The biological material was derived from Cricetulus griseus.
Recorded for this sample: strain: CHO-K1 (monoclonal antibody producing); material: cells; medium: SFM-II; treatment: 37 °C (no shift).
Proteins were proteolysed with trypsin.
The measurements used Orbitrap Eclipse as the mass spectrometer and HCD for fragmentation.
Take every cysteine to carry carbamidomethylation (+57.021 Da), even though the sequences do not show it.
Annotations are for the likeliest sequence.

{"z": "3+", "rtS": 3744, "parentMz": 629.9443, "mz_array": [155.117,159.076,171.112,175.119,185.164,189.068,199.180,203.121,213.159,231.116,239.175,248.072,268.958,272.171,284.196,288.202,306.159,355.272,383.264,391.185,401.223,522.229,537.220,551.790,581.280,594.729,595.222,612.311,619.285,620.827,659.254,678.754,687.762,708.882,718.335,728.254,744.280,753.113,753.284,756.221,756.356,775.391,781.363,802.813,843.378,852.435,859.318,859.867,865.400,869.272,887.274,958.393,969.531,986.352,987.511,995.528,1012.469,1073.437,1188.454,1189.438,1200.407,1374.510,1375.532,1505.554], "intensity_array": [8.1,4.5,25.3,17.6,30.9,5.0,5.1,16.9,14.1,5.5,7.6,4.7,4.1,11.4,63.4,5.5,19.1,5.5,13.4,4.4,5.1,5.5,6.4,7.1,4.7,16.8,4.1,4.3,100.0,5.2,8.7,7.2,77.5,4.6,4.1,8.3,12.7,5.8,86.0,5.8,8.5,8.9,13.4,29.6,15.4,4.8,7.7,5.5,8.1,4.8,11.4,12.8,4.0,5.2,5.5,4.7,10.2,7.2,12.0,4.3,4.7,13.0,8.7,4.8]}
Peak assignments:
mz,ion
175.12,y1
306.16,y2
522.23,y4
619.29,y5
756.36,y6
843.38,y7
958.39,y8
1073.44,y9
537.22,y9(2+)
1188.45,y10
594.73,y10(2+)
659.25,y11(2+)
1374.51,y12
687.76,y12(2+)
1505.55,y13
753.28,y13(2+)
802.81,y14(2+)
171.11,b2
284.20,b3
383.26,b4
678.75,y12-18(2+)
744.28,y13-18(2+)
355.27,a4
185.16,int(IV-28)
189.07,int(MG)
203.12,int(VM-28)
213.16,int(IV)
231.12,int(VM)
401.22,int(IVMG)
Rank 1: GIIVMGEDDDSHPSEMR
Chance of being right: 99%
Also possible: none
Molecular formula: C76H122N22O30S2
Monoisotopic mass: 1886.8139 Da
Mass error: -1.5 ppm
Protein match: PITH domain-containing protein 1 (Pithd1, A0A8C2LSI7)
Position in protein: 90-106
Organism: Cricetulus griseus
Precursor neutral mass: 1886.811 Da
Order not shown by the fragments: G1-I2, S14-E15